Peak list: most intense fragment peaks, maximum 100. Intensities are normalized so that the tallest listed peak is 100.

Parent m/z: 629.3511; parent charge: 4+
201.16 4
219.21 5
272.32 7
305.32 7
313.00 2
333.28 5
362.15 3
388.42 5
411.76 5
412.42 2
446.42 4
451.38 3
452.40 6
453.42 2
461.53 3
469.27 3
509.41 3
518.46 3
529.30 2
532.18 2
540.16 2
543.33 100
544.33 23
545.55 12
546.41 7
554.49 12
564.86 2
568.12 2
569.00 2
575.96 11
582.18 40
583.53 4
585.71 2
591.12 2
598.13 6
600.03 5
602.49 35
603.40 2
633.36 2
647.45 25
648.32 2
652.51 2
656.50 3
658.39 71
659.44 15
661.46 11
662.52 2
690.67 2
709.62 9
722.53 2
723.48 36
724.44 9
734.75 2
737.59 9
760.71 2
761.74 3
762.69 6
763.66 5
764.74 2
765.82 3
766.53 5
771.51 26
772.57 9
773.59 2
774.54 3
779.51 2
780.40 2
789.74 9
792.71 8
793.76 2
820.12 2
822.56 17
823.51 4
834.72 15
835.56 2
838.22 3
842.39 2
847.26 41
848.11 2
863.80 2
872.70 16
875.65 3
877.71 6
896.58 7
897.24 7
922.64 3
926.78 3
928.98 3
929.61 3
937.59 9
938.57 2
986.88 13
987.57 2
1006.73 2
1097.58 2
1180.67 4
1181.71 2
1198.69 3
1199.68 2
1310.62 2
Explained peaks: y3 333.28, y4 446.42, b1 452.40, b1+i 453.42, b2 509.41, y5 543.33, y5+i 544.33, b8^2 600.03, y8^2 602.49, b9-H2O^2 647.45, b9^2 656.50, y6 658.39, y6+i 659.44, y10^2 709.62, b4 723.48, b4+i 724.44, y7 771.51, y7+i 772.57, y11^2 789.74, b5 822.56, b5+i 823.51, y12^2 847.26, b10^2 872.70, y13^2 896.58, b6 937.59, b6+i 938.57, b12^2 986.88, b7 1097.58, b8-H2O 1180.67, b8-H2O+i 1181.71, b8 1198.69, b8+i 1199.68
Likeliest peptide: [iTRAQ8plex]-FGDVVDC[Carbamidomethyl]TLK[iTRAQ8plex]LDPITGR
Chance of being right: 0.99
Modifications: an iTRAQ 8-plex tag on the N-terminus, carbamidomethylation on C7 and an iTRAQ 8-plex tag on K10
Calculated monoisotopic mass: 2513.3773 Da
Precursor error: -0.8 ppm
Backbone bonds with an ion: 13 of 16
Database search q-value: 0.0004
Neutral mass: 2513.375 Da
Order taken from the database: D3-V4, T15-R17

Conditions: The sample was sourced from Rattus rattus. Recorded for this sample: material: INS-1E insulinoma cells; strain: INS-1E. Digestion enzyme: trypsin. Acquisition details: instrument LTQ Orbitrap Velos, fragmentation CID. Expect fragment mass errors of up to 0.5 m/z.